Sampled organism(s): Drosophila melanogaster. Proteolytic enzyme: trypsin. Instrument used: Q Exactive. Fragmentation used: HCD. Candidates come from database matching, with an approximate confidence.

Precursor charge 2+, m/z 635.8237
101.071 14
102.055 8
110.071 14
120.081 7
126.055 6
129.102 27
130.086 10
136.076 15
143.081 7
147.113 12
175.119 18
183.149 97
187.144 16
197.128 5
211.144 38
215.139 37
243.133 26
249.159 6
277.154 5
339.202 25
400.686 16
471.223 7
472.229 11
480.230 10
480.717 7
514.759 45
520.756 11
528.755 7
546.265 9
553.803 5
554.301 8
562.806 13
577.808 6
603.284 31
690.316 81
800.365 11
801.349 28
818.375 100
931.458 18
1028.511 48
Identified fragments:
101.07  immonium Q
102.06  immonium E
175.12  y1+
183.15  PI-CO internal
211.14  PI internal
215.14  a2+
243.13  b2+
339.20  PIQ internal
400.69  y8-H2O++
514.76  y10++
546.27  y5+
603.28  y6+
690.32  y7+
800.37  y8-H2O+
801.35  y8-NH3+
818.38  y8+
931.46  y9+
1028.51  y10+
Peptide matches:
1) LEPIQSGGGQER: 0.99
PTMs: none; Theoretical neutral mass: 1269.6313 Da; Explained intensity: 75%; Cleavages seen: 7 of 11; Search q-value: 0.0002; Taxon: Drosophila melanogaster; Residues the ladder does not order: L1-E2, G8-E11